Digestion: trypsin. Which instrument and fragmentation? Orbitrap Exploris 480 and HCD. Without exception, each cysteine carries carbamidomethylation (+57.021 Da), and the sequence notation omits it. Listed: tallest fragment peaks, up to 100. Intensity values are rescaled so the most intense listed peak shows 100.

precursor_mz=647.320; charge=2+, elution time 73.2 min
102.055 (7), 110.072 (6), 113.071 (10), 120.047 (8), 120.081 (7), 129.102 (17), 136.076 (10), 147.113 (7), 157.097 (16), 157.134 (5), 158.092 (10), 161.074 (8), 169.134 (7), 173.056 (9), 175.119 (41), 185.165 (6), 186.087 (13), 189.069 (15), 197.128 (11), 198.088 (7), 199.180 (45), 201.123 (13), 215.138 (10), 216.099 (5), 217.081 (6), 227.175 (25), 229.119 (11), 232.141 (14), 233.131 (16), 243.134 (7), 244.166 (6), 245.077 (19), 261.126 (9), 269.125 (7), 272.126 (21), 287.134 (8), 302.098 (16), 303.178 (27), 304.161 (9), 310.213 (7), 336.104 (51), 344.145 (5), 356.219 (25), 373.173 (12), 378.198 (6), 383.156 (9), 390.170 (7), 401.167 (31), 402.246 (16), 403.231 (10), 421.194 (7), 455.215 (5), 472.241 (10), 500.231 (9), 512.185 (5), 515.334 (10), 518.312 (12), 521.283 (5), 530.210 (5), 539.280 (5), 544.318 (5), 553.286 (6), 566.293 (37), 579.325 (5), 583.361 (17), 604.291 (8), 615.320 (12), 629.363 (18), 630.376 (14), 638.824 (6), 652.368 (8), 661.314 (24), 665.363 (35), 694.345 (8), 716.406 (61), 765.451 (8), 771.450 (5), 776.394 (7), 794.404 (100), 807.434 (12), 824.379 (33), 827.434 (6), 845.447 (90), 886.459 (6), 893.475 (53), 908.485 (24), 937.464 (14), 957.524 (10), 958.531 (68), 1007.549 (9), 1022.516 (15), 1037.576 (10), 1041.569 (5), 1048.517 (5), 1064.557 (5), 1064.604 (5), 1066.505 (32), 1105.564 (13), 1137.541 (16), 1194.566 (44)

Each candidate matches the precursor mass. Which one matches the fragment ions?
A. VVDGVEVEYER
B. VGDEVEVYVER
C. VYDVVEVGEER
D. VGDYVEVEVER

The answer is B.

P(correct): 0.99
Peak labels:
- imm. E, 102.055
- a2, 129.102
- imm. Y, 136.076
- b2, 157.097
- y1-NH3, 158.092
- y1, 175.119
- b3, 272.126
- y2-NH3, 287.134
- GDE internal, 302.098
- y2, 304.161
- DEV internal, 344.145
- a4, 373.173
- b4-H2O, 383.156
- b4, 401.167
- y3, 403.231
- a5, 472.241
- b5, 500.231
- y4, 566.293
- y5, 665.363
- y6-H2O, 776.394
- y6, 794.404
- y7, 893.475
- y8, 1022.516
- y9, 1137.541
- y10, 1194.566